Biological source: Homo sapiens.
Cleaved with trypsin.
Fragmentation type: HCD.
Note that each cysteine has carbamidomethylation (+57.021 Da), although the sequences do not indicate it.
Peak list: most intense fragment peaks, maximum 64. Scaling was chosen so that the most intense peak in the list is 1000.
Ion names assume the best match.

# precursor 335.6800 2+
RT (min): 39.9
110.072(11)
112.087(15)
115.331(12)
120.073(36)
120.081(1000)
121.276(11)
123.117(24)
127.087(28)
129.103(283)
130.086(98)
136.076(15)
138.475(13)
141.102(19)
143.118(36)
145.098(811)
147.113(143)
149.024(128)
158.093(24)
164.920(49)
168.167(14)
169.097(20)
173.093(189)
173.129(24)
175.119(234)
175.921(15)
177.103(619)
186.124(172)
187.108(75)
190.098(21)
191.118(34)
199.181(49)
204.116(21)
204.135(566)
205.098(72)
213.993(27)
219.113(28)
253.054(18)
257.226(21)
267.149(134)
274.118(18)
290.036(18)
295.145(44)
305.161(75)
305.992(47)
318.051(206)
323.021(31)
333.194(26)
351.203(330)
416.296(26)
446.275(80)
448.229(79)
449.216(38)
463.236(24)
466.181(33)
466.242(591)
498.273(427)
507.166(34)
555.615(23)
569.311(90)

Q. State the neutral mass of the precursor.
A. Mass (neutral) 669.345 Da, computed as (m/z − 1.00728) × 2.

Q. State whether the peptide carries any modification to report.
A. Nope.

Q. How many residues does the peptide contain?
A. Peptide length = 6 residues.

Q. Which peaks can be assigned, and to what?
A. y1 +K (147.113), y2 +G (204.135), y3 +F (351.203), y4 +F (498.273), y5 +A (569.311), b2 +TA (173.093), y1-H2O (129.103), y1-NH3 (130.086), y2-H2O (186.124), y2-NH3 (187.108), y3-H2O (333.194), b4-H2O (449.216), a2 (145.098), internal FG-CO (177.103), internal AF-CO (191.118), internal FG (205.098), internal AF (219.113), internal FF-CO (267.149), internal FF (295.145), imm F (120.081)

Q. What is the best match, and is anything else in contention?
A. TAFFGK
Confidence in the match: fairly high, 90%

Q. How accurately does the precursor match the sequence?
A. The m/z calculates to 335.6816, so the error is -4.7 ppm.

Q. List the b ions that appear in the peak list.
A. b2.

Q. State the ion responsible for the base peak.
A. m/z 120.081 corresponds to imm F, i.e. the immonium ion of phenylalanine.

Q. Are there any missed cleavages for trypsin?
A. The peptide contains none.